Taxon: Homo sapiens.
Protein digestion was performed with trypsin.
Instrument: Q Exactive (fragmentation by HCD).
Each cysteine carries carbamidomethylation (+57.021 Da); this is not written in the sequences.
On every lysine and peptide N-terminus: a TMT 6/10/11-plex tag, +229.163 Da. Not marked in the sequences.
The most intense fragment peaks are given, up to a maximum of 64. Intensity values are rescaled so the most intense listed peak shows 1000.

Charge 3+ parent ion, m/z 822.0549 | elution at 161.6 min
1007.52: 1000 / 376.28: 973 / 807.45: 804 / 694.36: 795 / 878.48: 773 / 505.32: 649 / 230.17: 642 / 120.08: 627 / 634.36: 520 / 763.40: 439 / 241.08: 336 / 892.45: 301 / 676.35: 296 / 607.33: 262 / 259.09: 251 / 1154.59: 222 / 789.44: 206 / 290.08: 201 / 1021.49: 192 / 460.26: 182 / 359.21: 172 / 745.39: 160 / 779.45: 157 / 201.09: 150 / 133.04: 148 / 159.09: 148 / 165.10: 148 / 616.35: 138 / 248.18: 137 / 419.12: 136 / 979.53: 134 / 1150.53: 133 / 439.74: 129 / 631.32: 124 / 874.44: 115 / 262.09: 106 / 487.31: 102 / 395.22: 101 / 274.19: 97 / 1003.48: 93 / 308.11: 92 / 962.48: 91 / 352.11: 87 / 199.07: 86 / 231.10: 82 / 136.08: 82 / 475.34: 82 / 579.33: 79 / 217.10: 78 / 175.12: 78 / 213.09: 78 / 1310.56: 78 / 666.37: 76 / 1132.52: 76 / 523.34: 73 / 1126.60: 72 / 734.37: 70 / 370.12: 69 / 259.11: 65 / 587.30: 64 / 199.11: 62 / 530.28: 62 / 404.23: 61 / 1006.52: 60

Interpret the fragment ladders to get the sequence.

Taking the precursor at m/z 822.0549 with its charge of 3+, we get a neutral mass of 2463.143 Da.

The y ladder begins at 19.018 (water plus a proton) and is read from the C-terminus:
y1 376.28: +357.26 = K(+229.16)
y2 505.32: +129.04 = E
y3 634.36: +129.04 = E
y4 763.40: +129.04 = E
y5 892.45: +129.05 = E
y6 1021.49: +129.04 = E
y7 1150.53: +129.04 = E
y8 1310.56: +160.03 = C(+57.02)
Last y ion to whole peptide (MH+): 1153.59 = a gap of unknown composition

The b ladder begins at 1.007 (a proton) and is read from the N-terminus:
b1 359.21: +358.20 = E with the terminal +229.16
b2 460.26: +101.05 = T
b3 607.33: +147.07 = F
b4 694.36: +87.03 = S
b5 807.45: +113.09 = L/I
b6 878.48: +71.03 = A
b7 1007.52: +129.04 = E
b8 1154.59: +147.07 = F

So the match is ETFSLAEFCEEEEEEK, and its mass works out to 2463.140 Da. Telling L from I takes more than these masses.

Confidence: confident, 99%
Identified fragments: 1007.52 -> b7, 376.28 -> y1, 807.45 -> b5, 694.36 -> b4, 878.48 -> b6, 505.32 -> y2, 230.17 -> cleaved tag, 120.08 -> imm. F, 634.36 -> y3, 763.40 -> y4, 241.08 -> internal-EE-H2O, 892.45 -> y5, 676.35 -> b4-H2O, 607.33 -> b3, 259.09 -> internal-EE, 1154.59 -> b8, 789.44 -> b5-H2O, 290.08 -> internal-CE, 1021.49 -> y6, 460.26 -> b2, 359.21 -> b1, 745.39 -> y4-H2O, 779.45 -> a5, 201.09 -> internal-AE, 133.04 -> imm. C(cam), 616.35 -> y3-H2O, 419.12 -> internal-CEE, 979.53 -> a7, 1150.53 -> y7, 874.44 -> y5-H2O, 262.09 -> internal-CE-CO, 487.31 -> y2-H2O, 1003.48 -> y6-H2O, 308.11 -> internal-FC, 231.10 -> internal-EE-CO, 579.33 -> a3, 1310.56 -> y8, 666.37 -> a4, 1132.52 -> y7-H2O, 1126.60 -> a8